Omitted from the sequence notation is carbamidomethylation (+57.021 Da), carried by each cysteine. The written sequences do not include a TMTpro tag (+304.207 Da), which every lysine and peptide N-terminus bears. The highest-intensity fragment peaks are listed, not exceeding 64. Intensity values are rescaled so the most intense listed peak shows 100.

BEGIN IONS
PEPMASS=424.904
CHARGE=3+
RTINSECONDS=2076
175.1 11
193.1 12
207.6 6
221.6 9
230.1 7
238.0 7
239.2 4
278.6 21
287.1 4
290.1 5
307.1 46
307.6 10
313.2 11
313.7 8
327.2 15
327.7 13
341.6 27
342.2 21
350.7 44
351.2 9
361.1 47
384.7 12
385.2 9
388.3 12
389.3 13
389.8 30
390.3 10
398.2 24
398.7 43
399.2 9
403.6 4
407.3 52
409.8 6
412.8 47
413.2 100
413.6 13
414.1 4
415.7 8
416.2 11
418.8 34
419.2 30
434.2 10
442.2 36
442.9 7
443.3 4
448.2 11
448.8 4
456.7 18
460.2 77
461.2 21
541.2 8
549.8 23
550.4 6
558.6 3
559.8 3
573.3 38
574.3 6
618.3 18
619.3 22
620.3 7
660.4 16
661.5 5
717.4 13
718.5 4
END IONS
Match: HNGSLVADR
Confidence: very strong, 99%
Lower-ranked matches: none in contention
Modifications: only the fixed ones
Matched intensity: 49%
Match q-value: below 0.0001
Protein's organism: Streptomyces formicae
Observed mass: 1271.690 Da
Stretches of unproven order: none
Labelled peaks: 175.1 (y1) | 221.6 (b1^2 or y4-H2O^2) | 287.1 (y5^2) | 290.1 (y2) | 307.1 (b3^2) | 341.6 (b4-H2O^2) | 350.7 (b4^2) | 361.1 (y3) | 398.2 (b5-H2O^2) | 407.3 (b5^2) | 416.2 (y8^2) | 418.8 (precursor-H2O^3) | 442.2 (b1) | 456.7 (b6^2) | 460.2 (y4) | 461.2 (y4 iso1) | 549.8 (b8^2) | 573.3 (y5) | 574.3 (y5 iso1) | 660.4 (y6) | 661.5 (y6 iso1) | 717.4 (y7) | 718.5 (y7 iso1)

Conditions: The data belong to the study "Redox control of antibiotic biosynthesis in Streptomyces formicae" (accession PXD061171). Organism: Streptomyces formicae. Experimental condition: material: whole-cell biomass; medium: SFM agar; time: 5 days growth. Protease: trypsin. Note that the data were acquired on Orbitrap Eclipse with CID fragmentation. Fragment tolerance: 0.5 m/z.